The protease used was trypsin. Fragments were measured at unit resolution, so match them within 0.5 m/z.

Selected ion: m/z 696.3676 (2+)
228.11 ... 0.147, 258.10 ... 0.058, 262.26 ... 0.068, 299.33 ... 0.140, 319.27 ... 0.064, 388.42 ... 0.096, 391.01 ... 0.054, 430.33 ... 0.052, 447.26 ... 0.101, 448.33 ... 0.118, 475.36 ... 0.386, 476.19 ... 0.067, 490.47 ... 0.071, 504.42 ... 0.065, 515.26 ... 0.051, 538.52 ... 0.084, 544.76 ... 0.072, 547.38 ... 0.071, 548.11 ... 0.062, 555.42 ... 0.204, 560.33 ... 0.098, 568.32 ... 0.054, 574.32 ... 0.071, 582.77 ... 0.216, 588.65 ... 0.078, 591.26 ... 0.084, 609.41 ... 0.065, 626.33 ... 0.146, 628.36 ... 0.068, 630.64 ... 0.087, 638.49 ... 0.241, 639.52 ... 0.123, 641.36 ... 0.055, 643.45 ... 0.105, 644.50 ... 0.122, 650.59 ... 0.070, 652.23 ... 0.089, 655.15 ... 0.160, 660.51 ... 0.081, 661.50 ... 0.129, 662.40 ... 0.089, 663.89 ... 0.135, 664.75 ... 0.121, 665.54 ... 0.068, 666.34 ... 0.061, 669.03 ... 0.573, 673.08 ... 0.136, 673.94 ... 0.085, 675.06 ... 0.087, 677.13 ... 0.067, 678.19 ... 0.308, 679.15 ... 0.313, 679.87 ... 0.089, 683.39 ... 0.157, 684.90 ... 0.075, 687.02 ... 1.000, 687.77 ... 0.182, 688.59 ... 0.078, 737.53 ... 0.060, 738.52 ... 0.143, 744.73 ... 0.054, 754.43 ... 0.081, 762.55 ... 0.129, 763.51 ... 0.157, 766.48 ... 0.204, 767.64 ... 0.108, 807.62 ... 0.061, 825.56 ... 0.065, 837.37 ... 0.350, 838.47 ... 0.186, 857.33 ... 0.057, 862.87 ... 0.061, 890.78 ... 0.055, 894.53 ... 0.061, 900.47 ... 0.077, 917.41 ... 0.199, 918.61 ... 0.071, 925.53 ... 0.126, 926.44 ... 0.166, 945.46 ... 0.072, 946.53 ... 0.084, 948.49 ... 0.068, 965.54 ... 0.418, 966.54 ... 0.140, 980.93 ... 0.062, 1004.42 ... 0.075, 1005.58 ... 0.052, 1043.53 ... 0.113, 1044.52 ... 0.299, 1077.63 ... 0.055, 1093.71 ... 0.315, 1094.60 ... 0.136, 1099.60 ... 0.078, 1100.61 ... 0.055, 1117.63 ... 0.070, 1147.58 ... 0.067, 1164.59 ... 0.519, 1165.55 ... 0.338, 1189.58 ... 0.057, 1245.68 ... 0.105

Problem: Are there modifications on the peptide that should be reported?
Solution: No, none to report.

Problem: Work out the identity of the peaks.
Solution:
ion	m/z
y3	388.42
y4	475.36
y5	638.49
y6	766.48
y7	837.37
y8	965.54
y9	1093.71
y9++	547.38
y10	1164.59
y10++	582.77
b2	228.11
b3	299.33
b5	555.42
b6	626.33
b7	754.43
b8	917.41
b9	1004.42
b10	1117.63
b11	1245.68
y2-NH3	258.10
y8-NH3	948.49
y10-NH3	1147.58
b6-NH3	609.41
b7-NH3	737.53
b8-NH3	900.47
b10-H2O	1099.60
parent-H2O++	687.02
y4 isotope	476.19
y5 isotope	639.52
y6 isotope	767.64
y7 isotope	838.47
y8 isotope	966.54
b9 isotope	1005.58
y9 isotope	1094.60
y10 isotope	1165.55

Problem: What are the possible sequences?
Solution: NIAQQAQYSIQK, 99%

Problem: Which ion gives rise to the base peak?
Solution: m/z 687.02 is labelled parent-H2O++, which refers to the whole peptide after loss of water.

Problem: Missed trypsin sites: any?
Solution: No site was missed.

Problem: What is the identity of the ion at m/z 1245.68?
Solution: The signal at m/z 1245.68 corresponds to b11, namely the first 11 residues (NIAQQAQYSIQ), charge 1+.

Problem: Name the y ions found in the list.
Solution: y3, y4, y5, y6, y7, y8, y9 and y10.